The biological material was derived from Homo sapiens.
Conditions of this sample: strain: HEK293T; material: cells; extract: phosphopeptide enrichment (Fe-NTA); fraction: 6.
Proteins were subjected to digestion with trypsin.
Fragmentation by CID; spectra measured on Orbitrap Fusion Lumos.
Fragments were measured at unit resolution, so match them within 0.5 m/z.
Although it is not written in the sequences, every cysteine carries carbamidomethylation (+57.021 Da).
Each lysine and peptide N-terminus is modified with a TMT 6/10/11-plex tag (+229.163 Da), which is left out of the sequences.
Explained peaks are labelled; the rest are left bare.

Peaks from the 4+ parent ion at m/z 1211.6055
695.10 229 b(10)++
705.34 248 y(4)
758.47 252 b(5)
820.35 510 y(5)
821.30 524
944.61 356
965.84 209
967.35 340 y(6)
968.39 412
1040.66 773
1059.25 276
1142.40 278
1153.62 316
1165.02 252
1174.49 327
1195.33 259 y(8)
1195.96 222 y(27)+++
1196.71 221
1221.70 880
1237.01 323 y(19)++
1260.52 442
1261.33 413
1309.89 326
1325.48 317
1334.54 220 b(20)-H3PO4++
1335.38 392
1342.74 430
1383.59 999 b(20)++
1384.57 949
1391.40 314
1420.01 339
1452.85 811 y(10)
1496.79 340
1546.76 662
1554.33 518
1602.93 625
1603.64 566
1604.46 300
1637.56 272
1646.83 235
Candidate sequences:
1. EQLSAQELMESGLQIQKS[+79.9663]PEPEVLSTQEDLFDQSNK, probability 55%
2. EQLSAQELMES[+79.9663]GLQIQKSPEPEVLSTQEDLFDQSNK, probability 20%
3. EQLS[+79.9663]AQELMESGLQIQKSPEPEVLSTQEDLFDQSNK, probability 5%
4. EQLSAQELMESGLQIQKSPEPEVLS[+79.9663]TQEDLFDQSNK, probability 5%
Measured neutral mass: 4842.393 Da